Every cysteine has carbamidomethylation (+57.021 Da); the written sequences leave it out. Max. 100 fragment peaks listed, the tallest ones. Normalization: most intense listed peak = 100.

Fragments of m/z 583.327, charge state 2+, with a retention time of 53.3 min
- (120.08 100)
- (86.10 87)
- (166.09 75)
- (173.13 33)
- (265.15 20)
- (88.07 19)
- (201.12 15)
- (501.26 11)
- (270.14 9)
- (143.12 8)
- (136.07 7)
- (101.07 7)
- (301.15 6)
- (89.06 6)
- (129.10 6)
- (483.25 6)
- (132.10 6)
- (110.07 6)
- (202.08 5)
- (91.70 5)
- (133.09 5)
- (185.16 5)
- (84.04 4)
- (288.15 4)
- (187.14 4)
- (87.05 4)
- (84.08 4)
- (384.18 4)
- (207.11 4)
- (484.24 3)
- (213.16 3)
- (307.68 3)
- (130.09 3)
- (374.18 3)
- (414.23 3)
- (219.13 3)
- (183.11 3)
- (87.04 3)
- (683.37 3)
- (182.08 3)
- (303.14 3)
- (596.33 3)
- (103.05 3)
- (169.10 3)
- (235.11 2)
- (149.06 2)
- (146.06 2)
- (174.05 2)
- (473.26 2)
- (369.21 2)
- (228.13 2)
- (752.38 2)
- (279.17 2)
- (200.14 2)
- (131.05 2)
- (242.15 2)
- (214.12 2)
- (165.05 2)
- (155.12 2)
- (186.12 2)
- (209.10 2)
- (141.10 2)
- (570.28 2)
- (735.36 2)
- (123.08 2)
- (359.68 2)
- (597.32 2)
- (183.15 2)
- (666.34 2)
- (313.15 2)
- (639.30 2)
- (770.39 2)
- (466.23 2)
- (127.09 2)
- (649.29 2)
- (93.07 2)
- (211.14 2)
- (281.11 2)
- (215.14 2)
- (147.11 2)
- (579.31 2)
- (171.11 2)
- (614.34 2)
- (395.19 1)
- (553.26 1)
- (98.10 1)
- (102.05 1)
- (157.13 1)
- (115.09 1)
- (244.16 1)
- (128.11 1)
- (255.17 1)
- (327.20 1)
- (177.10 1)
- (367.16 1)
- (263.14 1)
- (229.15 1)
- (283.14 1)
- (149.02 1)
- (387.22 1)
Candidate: TVSNVISSIVF [0.98]
Chemical formula: C53H88N12O17 | Share of listed intensity explained: 68% | Measured neutral mass: 1164.639 Da | Specificity: one end was not made by the enzyme
Interpreted peaks:
166.09: y1
265.15: y2
201.12: b2
288.15: b3
501.26: b5
614.34: b6
183.11: b2-18
270.14: b3-18
384.18: b4-18
483.25: b5-18
484.24: b5-17
596.33: b6-18
597.32: b6-17
683.37: b7-18
770.39: b8-18
173.13: a2
185.16: internal VI-28
186.12: internal NV-28
202.08: internal SN
213.16: internal VI
214.12: internal NV
283.14: internal VSN-18
301.15: internal VSN
387.22: internal VISS
414.23: internal SNVI
86.10: imm L/I
87.05: imm N
120.08: imm F

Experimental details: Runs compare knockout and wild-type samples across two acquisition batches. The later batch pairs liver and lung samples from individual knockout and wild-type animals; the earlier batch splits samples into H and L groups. For digestion, trypsin was used. The experiment used HCD for fragmentation.